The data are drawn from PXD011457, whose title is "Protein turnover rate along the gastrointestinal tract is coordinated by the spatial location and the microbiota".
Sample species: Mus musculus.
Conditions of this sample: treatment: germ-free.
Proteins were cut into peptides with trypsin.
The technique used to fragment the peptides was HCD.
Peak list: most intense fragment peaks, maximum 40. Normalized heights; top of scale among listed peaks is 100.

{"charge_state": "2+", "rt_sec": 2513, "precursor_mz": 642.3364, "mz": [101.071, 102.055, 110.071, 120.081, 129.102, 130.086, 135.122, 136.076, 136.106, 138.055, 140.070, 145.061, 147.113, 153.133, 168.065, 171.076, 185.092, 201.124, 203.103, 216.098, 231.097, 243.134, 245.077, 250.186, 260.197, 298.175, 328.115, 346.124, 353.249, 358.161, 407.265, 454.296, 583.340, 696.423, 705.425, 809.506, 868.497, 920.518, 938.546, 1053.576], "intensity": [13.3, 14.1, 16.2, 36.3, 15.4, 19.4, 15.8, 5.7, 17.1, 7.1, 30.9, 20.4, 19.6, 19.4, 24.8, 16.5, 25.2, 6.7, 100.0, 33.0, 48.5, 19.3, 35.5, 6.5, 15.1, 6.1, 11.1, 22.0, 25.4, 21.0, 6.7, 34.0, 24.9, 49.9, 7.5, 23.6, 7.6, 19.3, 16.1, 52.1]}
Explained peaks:
  153.133 y1 +K[Label:13C(6)]
  353.249 y3 +SL
  454.296 y4 +T
  583.340 y5 +E
  696.423 y6 +L
  809.506 y7 +L
  938.546 y8 +E
  1053.576 y9 +D
  231.097 b2 +TE
  346.124 b3 +D
  135.122 y1-H2O
  136.106 y1-NH3
  328.115 b3-H2O
  203.103 a2
  201.124 int(SL)
  243.134 int(EL)
  245.077 int(ED)
  358.161 int(DEL)
  102.055 immonium E
Rank 1: TEDELLETSLK[Label:13C(6)] - 0.99
Modified residues: a heavy SILAC label on K11
Share of listed intensity explained: 61%
From protein: Carboxylesterase 1D (Ces1d, Q8VCT4)
Protein positions: 289-299